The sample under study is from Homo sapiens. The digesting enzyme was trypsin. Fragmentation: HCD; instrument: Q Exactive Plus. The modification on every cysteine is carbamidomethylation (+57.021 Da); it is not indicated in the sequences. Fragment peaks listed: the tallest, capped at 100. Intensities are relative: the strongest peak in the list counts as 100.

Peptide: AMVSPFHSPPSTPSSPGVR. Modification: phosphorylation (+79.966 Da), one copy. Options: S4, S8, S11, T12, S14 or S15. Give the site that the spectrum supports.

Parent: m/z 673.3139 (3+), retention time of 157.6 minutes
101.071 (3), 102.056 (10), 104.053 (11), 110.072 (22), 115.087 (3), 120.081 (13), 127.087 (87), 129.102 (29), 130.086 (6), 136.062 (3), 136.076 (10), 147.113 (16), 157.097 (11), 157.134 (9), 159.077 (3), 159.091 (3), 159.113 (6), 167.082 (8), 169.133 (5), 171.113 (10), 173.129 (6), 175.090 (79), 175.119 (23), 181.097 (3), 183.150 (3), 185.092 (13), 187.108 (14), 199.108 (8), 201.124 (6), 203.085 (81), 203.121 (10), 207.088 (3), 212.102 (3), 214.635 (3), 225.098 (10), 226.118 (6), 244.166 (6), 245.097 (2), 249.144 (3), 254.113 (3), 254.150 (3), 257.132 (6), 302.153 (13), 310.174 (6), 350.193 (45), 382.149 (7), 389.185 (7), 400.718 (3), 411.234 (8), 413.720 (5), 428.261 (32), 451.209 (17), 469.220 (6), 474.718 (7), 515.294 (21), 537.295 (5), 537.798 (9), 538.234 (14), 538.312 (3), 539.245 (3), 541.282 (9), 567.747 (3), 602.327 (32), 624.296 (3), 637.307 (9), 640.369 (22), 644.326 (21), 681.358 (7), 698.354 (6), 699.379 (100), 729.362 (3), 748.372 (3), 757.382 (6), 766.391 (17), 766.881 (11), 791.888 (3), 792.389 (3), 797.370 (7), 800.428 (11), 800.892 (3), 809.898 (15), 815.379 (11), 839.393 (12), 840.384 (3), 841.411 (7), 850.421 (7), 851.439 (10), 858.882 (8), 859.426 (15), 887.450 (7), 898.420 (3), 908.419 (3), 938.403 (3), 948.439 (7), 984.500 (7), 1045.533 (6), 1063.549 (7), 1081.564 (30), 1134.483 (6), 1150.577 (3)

It is on S8, making the peptide AMVSPFHS(+79.97)PPSTPSSPGVR. With the modification on S8 there is a fit to y(11)²⁺ at 541.282, y(9) at 887.450 and y(11) at 1081.564; with it on S11 there is not. The evidence from b(4) at 389.185 and y(15)²⁺ at 815.379 fits S8 and not S4. Ion(s) y(11)²⁺ at 541.282, y(8) at 800.428 and y(11) at 1081.564: match for S8, no match for T12.

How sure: near certain
Assigned peaks:
175.119	y(1)
428.261	y(4)
214.635	y(4)²⁺
515.294	y(5)
602.327	y(6)
699.379	y(7)
350.193	y(7)²⁺
800.428	y(8)
400.718	y(8)²⁺
887.450	y(9)
984.500	y(10)
1081.564	y(11)
541.282	y(11)²⁺
815.379	y(15)²⁺
858.882	y(16)²⁺
908.419	y(17)²⁺
203.085	b(2)
302.153	b(3)
389.185	b(4)
411.234	y(4)-NH3
249.144	y(5)-H2O²⁺
1063.549	y(11)-H2O
1150.577	y(12)-H3PO4
644.326	y(13)-H3PO4²⁺
766.391	y(15)-H3PO4²⁺
809.898	y(16)-H3PO4²⁺
839.393	b(8)-H3PO4
175.090	a(2)
129.102	internal GV-CO
157.097	internal GV
159.113	internal VS-CO
167.082	internal SP-H2O
171.113	internal TP-CO
181.097	internal TP-H2O
185.092	internal SP
187.108	internal VS
199.108	internal TP
254.150	internal PGV
469.220	internal SPFH
104.053	imm. M
110.072	imm. H
120.081	imm. F